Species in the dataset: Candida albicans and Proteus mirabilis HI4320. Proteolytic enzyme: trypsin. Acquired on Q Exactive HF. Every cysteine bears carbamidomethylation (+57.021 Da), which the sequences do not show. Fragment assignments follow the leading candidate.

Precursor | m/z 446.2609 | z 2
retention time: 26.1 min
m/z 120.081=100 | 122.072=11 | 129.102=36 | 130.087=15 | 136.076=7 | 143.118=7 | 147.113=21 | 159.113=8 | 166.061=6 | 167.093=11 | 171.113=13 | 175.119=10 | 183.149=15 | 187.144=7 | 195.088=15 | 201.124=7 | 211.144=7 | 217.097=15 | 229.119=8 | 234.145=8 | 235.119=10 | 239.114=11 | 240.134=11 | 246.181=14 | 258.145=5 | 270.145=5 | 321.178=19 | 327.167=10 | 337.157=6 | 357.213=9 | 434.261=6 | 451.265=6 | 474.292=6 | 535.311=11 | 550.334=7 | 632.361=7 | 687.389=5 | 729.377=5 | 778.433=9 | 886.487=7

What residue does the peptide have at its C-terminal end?
It is lysine (K).

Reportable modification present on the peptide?
Nope.

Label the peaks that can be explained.
147.11 (y1), 234.15 (y2), 321.18 (y3), 434.26 (y4), 535.31 (y5), 778.43 (y8), 171.11 (b2), 258.15 (b3), 357.21 (b4), 129.10 (y1-H2O), 130.09 (y1-NH3), 240.13 (b3-H2O), 143.12 (a2)

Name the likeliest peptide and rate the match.
#1 LGSVTISSK: 99%